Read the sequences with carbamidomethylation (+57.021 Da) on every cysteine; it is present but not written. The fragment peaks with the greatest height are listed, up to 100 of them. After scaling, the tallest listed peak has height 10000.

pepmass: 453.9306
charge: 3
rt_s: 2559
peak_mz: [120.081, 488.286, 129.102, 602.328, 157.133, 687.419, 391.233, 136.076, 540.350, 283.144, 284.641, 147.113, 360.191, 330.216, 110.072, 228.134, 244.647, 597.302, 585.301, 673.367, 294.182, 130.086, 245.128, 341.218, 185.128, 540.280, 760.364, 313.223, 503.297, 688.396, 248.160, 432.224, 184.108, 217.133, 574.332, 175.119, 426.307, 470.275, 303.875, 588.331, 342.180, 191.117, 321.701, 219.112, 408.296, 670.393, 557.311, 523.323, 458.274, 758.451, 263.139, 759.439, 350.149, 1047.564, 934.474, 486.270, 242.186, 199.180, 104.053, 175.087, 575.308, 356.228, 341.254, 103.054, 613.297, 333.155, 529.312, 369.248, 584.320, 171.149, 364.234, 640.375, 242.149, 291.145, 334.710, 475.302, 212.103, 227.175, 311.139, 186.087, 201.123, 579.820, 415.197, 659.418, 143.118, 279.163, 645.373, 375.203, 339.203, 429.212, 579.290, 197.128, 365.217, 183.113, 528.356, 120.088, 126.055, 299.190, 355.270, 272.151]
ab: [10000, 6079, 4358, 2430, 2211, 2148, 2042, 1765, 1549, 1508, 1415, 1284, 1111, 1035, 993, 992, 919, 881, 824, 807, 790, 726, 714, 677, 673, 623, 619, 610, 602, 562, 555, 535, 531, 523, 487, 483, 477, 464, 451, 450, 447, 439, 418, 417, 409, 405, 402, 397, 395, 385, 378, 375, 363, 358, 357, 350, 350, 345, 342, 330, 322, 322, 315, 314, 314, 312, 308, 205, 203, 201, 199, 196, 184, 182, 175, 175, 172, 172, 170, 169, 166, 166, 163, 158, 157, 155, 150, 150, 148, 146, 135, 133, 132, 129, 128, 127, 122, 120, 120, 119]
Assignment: ALKLNFANPPFK
Confidence: 0.99
Modified residues: none
Elemental formula: C66H102N16O15
Calculated mass: 1358.7711 Da
Explained intensity: 67%
Bond coverage: 10 of 11
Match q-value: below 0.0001
Protein match: Dual specificity mitogen-activated protein kinase kinase 4 (MAP2K4, P45985)
Position in protein: 43-54
Order not fixed by the main ion series: A1-L2
Peaks accounted for: imm F (120.081); y1-H2O (129.102); y1-NH3 (130.086); y1 (147.113); a2 (157.133); int. NP-CO (184.108); b2 (185.128); int. AN (186.087); int. FA-CO (191.117); int. NP (212.103); int. PF-CO (217.133); int. FA (219.112); int. LN (228.134); int. LK (242.186); y4++ (244.647); int. PF (245.128); y2 (294.182); b3 (313.223); int. NFA (333.155); int. PPF (342.180); int. LKL (355.270); int. KLN (356.228); int. LNF (375.203); y3 (391.233); b4-H2O (408.296); b4 (426.307); y4-H2O (470.275); y4 (488.286); int. KLNF (503.297); b5-NH3 (523.323); b5 (540.350); y10-NH3++ (579.820); y5-NH3 (585.301); y10++ (588.331); y5 (602.328); b6-NH3 (670.393); y6 (673.367); b6 (687.419); b7 (758.451); y8 (934.474); y9 (1047.564)

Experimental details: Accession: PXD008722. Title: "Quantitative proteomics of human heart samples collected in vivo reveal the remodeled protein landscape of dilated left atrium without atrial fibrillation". The sample under study is from Homo sapiens. Sample conditions: material: right atrium biopsy; clinical group: mitral valve regurgitation; fraction: 6. For digestion, trypsin was used. Instrument used: Q Exactive. Fragmentation used: HCD.